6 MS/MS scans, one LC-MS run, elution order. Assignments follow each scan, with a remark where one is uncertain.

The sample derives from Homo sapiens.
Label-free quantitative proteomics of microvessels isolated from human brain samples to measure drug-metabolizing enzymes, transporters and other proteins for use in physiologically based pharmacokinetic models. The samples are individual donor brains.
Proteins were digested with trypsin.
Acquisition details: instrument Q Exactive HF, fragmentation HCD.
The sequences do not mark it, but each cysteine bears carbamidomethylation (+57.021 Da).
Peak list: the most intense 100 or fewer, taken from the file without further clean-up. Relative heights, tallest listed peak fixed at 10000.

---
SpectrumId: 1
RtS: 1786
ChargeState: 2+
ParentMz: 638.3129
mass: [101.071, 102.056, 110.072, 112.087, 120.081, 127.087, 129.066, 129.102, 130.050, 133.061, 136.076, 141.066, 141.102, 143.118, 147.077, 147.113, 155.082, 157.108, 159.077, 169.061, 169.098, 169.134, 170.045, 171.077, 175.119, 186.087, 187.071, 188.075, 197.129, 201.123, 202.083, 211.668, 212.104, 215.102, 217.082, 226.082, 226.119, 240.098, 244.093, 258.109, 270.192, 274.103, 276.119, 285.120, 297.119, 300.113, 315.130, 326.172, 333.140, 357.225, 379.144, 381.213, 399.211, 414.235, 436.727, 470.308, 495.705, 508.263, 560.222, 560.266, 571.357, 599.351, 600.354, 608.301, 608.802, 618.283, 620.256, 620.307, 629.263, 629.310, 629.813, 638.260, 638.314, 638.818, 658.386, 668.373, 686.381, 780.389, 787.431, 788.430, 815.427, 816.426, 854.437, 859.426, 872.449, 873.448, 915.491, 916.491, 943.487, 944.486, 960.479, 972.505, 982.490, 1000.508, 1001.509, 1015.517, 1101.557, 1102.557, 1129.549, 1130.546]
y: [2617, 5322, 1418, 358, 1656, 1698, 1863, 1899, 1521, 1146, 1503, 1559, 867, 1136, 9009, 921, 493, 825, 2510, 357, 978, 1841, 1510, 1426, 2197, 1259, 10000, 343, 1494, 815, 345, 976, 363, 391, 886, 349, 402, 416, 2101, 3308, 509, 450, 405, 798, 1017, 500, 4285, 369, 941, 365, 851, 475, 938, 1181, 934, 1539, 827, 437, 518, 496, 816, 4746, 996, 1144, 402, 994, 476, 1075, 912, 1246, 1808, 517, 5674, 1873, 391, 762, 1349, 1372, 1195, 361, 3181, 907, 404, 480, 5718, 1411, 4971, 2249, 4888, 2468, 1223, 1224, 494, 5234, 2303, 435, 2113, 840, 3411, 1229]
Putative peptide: RLSLESEGAGEGA
Certainty: confident, 99%
Alternative assignments: n/a
Elemental formula: C51H86N16O22; Calculated monoisotopic mass: 1274.6103 Da; Share of listed intensity explained: 60%; Organism: Homo sapiens; Neutral mass: 1274.611 Da
Peak labels: 147.077: y2, 872.449: b8, 638.314: p^2, 102.056: Imm-E, 1000.508: b10, 915.491: a9, 943.487: b9, 599.351: b5, 315.130: y4-H2O, 1129.549: b11, 258.109: y3-H2O, 815.427: b7, 944.486: b9+i, 1001.509: b10+i, 916.491: a9+i, 1101.557: a11, 244.093: internal-GEG, 638.818: p^2+i, 129.066: y2-H2O, 629.813: p-H2O^2+i, 470.308: b4, 873.448: b8+i, 686.381: b6, 186.087: internal-GAG, 629.310: p-H2O^2, 1130.546: b11+i, 787.431: a7, 600.354: b5+i, 333.140: y4, 399.211: b7-H2O^2, 436.727: b8^2, 816.426: b7+i, 1102.557: a11+i, 571.357: a5, 668.373: b6-H2O, 270.192: b2, 982.490: b10-H2O, 274.103: internal-SEG, 276.119: y3, 854.437: b8-H2O, 658.386: a6, 357.225: b3, 788.430: a7+i, 112.087: Imm-R-NH3, 226.082: internal-GEG-H2O

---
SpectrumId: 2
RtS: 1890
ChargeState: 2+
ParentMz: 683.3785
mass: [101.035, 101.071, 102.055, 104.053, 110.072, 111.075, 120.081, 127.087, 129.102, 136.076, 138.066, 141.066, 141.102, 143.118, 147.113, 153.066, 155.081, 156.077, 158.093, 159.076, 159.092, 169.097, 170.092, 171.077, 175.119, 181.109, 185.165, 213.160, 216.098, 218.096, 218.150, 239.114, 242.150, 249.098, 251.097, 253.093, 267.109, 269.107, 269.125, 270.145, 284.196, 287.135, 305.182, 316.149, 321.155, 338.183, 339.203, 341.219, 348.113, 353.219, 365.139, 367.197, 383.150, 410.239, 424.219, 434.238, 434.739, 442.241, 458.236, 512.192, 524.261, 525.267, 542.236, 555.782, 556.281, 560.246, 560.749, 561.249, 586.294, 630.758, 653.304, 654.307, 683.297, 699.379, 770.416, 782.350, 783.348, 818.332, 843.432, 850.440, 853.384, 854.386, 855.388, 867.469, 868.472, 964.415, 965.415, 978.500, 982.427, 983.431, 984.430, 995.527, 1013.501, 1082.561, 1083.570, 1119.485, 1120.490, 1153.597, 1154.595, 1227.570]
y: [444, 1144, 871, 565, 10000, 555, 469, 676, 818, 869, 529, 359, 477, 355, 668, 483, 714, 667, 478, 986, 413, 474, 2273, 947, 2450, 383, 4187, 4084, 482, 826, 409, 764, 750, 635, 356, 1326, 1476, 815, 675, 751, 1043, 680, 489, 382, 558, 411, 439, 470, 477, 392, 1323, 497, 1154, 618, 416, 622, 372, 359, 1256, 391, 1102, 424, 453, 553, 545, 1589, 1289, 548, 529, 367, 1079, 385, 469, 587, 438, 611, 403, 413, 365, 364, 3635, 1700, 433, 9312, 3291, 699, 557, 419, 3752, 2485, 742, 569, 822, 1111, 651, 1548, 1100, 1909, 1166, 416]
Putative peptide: LVASQPALQGPER
Certainty: confident, 99%
Alternative assignments: n/a
Elemental formula: C59H100N18O19; Calculated monoisotopic mass: 1364.7412 Da; Share of listed intensity explained: 36%; Organism: Homo sapiens; Neutral mass: 1364.742 Da
Peak labels: 867.469: y8, 185.165: a2, 213.160: b2, 868.472: y8+i, 175.119: y1, 1153.597: y11, 458.236: y4, 1154.595: y11+i, 101.071: Imm-Q, 1082.561: y10, 284.196: b3, 102.055: Imm-E, 287.135: y2-NH3, 1083.570: y10+i, 434.238: y8^2, 410.239: internal-QPAL, 699.379: y6, 995.527: y9, 586.294: y5, 158.093: y1-NH3, 770.416: y7, 978.500: y9-NH3, 353.219: b4-H2O, 434.739: y8^2+i, 850.440: y8-NH3

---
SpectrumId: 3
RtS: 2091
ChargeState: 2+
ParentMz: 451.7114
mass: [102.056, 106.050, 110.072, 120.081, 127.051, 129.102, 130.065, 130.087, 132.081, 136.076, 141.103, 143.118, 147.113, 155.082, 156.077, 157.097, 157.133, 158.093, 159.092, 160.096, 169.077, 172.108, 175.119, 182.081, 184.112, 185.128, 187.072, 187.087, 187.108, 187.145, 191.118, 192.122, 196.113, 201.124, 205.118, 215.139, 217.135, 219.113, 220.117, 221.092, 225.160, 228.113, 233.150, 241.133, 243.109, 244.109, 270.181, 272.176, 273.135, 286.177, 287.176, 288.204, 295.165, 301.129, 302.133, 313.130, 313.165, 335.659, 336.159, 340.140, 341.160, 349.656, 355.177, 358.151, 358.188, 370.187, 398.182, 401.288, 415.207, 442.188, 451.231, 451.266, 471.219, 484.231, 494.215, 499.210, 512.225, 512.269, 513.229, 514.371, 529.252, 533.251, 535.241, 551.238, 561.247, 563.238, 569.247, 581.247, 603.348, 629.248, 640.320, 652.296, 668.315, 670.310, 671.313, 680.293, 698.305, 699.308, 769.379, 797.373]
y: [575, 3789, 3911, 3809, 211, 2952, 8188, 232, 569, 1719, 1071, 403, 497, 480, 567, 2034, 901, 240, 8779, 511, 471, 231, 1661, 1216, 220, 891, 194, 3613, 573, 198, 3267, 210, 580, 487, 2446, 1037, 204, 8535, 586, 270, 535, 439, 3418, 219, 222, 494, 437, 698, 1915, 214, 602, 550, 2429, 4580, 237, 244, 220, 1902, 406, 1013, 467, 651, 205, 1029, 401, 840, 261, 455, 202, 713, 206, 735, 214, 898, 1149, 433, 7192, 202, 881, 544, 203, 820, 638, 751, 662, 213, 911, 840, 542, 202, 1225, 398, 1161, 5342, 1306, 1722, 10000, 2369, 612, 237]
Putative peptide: HYGPGWVS
Certainty: fairly confident, 95%
Alternative assignments: n/a
Elemental formula: C43H55N11O11; Calculated monoisotopic mass: 901.4083 Da; Share of listed intensity explained: 46%; Organism: Homo sapiens; Neutral mass: 901.408 Da
Peak labels: 698.305: b6, 159.092: Imm-W, 512.225: b5, 670.310: a6, 301.129: b2, 110.072: Imm-H, 106.050: y1, 205.118: y2, 699.308: b6+i, 273.135: a2, 680.293: b6-H2O, 136.076: Imm-Y, 671.313: a6+i, 494.215: b5-H2O, 358.151: b3, 340.140: b3-H2O, 484.231: a5, 513.229: b5+i, 349.656: b6^2, 769.379: a7, 187.108: y2-H2O, 160.096: Imm-W+i, 341.160: internal-PGW, 398.182: internal-GPGW, 302.133: b2+i, 797.373: b7

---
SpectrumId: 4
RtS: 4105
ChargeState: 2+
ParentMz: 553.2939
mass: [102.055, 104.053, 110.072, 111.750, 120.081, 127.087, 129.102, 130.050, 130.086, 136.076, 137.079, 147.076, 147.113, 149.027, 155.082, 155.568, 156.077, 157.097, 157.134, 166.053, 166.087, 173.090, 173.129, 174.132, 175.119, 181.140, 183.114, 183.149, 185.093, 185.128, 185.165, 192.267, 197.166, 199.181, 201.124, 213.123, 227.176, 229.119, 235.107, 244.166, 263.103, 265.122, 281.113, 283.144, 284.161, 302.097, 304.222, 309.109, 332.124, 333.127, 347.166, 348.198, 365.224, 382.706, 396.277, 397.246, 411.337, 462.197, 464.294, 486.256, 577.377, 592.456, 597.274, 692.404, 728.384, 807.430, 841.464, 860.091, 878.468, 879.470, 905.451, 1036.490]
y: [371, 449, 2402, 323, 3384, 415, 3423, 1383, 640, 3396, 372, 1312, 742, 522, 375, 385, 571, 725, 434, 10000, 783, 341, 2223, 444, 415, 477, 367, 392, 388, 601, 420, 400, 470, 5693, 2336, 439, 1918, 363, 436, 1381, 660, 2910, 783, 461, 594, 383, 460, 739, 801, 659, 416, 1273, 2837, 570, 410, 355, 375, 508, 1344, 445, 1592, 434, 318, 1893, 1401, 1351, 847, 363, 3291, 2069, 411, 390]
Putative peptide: KLEDEILVM(ox)
Certainty: confident, 99%
Alternative assignments: n/a
Elemental formula: C48H84N10O17S; Calculated monoisotopic mass: 1104.5737 Da; Share of listed intensity explained: 23%; Organism: Homo sapiens; Neutral mass: 1104.573 Da
Peak labels: 166.053: y1, 265.122: y2, 201.124: y2-CH4SO, 728.384: b6, 841.464: b7, 104.053: Imm-M, 486.256: b4, 102.055: Imm-E

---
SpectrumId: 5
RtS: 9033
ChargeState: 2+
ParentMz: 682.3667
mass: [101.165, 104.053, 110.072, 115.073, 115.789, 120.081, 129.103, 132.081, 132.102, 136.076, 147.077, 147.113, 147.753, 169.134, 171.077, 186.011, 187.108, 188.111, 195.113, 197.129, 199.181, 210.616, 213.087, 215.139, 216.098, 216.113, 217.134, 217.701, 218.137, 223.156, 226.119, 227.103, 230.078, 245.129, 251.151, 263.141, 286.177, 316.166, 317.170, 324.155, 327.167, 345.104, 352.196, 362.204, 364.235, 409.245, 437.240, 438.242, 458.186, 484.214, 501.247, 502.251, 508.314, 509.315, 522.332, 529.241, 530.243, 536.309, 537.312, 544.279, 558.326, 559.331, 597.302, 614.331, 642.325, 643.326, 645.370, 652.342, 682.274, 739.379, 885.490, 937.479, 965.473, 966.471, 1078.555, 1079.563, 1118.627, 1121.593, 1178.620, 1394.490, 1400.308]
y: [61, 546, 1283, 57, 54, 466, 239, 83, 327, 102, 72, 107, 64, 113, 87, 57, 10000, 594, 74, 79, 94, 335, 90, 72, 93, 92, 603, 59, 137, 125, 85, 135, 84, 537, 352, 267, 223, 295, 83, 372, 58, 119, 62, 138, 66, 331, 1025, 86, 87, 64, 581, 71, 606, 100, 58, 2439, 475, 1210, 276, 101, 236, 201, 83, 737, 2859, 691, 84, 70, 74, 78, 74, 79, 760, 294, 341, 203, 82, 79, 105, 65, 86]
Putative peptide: DYLHLPPEIVPA
Certainty: leaning, 80%
Alternative assignments: n/a
Neutral mass: 1362.719 Da
Peak labels: 187.108: y2, 642.325: b5, 529.241: b4, 110.072: Imm-H, 536.309: internal-PPEIV, 437.240: internal-LPPE, 965.473: b8, 614.331: a5, 643.326: b5+i, 188.111: y2+i, 501.247: a4, 530.243: b4+i, 324.155: internal-PPE, 251.151: internal-LH, 1078.555: b9, 966.471: b8+i, 537.312: internal-PPEIV+i, 286.177: y3, 1079.563: b9+i, 227.103: internal-PE, 223.156: internal-LH-CO, 169.134: internal-VP-CO, 136.076: Imm-Y, 438.242: internal-LPPE+i, 937.479: a8, 197.129: internal-VP, 739.379: b6, 195.113: internal-PP, 502.251: a4+i, 364.235: internal-LHL

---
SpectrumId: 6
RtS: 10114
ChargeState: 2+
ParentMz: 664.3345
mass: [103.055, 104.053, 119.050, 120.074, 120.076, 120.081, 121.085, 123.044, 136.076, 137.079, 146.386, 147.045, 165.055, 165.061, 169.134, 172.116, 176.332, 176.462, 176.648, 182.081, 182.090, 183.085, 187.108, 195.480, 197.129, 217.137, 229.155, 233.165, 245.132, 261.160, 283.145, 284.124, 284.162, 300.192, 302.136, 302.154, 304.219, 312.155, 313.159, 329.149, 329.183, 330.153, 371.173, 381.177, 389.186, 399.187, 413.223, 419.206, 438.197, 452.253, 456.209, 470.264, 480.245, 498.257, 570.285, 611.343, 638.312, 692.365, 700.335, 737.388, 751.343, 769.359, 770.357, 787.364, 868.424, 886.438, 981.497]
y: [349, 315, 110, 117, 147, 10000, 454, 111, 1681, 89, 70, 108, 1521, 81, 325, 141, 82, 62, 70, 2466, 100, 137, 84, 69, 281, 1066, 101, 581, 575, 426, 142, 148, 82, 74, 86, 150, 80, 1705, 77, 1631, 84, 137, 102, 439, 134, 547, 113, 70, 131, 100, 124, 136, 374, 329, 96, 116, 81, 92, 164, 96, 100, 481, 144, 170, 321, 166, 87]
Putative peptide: MLGSPVDSVLFY
Certainty: confident, 99%
Alternative assignments: n/a
Elemental formula: C62H94N12O18S; Calculated monoisotopic mass: 1326.6530 Da; Share of listed intensity explained: 82%; Organism: Homo sapiens; Neutral mass: 1326.654 Da
Peak labels: 120.081: Imm-F, 182.081: y1, 312.155: internal-PVD, 136.076: Imm-Y, 329.149: y2, 217.137: a2, 233.165: internal-LF-CO, 245.132: b2, 399.187: internal-SPVD, 769.359: b8-H2O, 121.085: Imm-F+i, 261.160: internal-LF, 498.257: internal-PVDSV, 169.134: internal-PV-CO, 868.424: b9-H2O, 104.053: Imm-M, 197.129: internal-PV, 787.364: b8, 886.438: b9, 700.335: b7, 302.154: b3, 284.124: internal-VDS-H2O, 770.357: b8-H2O+i, 330.153: y2+i, 183.085: y1+i, 389.186: b4, 611.343: internal-PVDSVL, 371.173: b4-H2O, 137.079: Imm-Y+i, 302.136: internal-VDS, 187.108: internal-SV, 284.162: internal-SPV, 313.159: internal-PVD+i, 300.192: internal-SVL